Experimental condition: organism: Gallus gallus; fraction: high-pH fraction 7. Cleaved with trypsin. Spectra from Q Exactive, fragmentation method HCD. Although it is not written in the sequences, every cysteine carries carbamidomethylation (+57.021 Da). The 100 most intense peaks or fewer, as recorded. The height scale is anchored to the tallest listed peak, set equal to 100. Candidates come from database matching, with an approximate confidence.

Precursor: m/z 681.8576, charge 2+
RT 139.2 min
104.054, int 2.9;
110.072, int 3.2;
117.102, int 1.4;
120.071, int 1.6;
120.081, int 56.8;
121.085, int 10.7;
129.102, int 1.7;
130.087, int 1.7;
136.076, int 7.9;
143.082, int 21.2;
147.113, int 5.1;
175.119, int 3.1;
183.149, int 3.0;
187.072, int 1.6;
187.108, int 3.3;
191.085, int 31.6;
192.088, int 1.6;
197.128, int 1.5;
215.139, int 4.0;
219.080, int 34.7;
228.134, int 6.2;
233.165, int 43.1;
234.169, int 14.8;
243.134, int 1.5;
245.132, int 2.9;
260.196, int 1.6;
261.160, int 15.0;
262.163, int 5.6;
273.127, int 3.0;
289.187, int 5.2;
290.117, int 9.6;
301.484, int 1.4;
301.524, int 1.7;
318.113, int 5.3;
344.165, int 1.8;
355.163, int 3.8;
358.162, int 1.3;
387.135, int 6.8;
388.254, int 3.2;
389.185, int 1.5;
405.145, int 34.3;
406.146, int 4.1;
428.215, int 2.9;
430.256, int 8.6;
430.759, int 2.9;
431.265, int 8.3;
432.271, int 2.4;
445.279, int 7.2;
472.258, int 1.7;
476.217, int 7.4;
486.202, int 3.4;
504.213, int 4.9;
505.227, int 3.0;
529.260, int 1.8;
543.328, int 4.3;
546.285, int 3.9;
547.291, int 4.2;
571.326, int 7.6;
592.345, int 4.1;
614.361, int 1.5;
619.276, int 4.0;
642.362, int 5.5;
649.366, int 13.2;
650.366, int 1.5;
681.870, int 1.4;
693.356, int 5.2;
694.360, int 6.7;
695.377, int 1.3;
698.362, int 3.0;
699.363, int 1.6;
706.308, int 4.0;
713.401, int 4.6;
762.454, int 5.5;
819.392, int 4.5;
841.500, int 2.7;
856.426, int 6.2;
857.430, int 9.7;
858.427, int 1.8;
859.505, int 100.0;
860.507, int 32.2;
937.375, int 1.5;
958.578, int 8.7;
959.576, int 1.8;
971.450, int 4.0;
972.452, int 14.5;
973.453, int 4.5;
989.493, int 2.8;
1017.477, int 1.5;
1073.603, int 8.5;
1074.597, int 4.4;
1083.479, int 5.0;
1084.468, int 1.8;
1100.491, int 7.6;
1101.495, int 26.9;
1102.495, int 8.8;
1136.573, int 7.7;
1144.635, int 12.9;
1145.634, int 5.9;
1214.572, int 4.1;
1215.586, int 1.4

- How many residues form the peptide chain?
  Residues: 14.

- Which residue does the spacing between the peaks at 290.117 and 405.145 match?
  The gap amounts to 115.028; the matching residue is aspartate (D) at residue mass 115.027.

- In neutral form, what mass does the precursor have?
  With 1.00728 as the proton mass, (m/z − 1.00728) × 2 = 1361.701 Da.

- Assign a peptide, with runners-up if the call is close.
  SMADVPLGFGVAAK
Reliability: 99%

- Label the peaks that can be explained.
  859.505 (y9) | 120.081 (immonium F) | 219.080 (b2) | 405.145 (b4) | 860.507 (y9 13C) | 191.085 (a2) | 143.082 (internal-AA) | 649.366 (y7) | 1144.635 (y12) | 121.085 (immonium F 13C) | 290.117 (b3) | 958.578 (y10) | 430.256 (y9^2+) | 1073.603 (y11) | 571.326 (internal-PLGFGV) | 476.217 (a5) | 445.279 (y5) | 387.135 (b4-H2O) | 228.134 (internal-GVA) | 1145.634 (y12 13C) | 762.454 (y8) | 318.113 (internal-MAD) | 289.187 (y3) | 147.113 (y1) | 504.213 (b5) | 1074.597 (y11 13C) | 592.345 (y6) | 406.146 (b4 13C) | 486.202 (b5-H2O) | 388.254 (y4) | 430.759 (y9^2+ 13C) | 104.054 (immonium M) | 959.576 (y10 13C) | 130.087 (y1-NH3) | 472.258 (internal-PLGFG) | 129.102 (y1-H2O) | 192.088 (a2 13C) | 187.072 (internal-AD) | 650.366 (y7 13C) | 197.128 (internal-VP)

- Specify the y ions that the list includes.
  y1, y3, y4, y5, y6, y7, y8, y9, y10, y11 and y12.

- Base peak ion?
  The annotation at m/z 859.505 is y9, which stands for the last 9 residues (PLGFGVAAK), charge 1+.

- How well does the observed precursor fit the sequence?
  The error is -0.5 ppm relative to the theoretical m/z of 681.8579.

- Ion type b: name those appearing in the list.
  b2, b3, b4 and b5.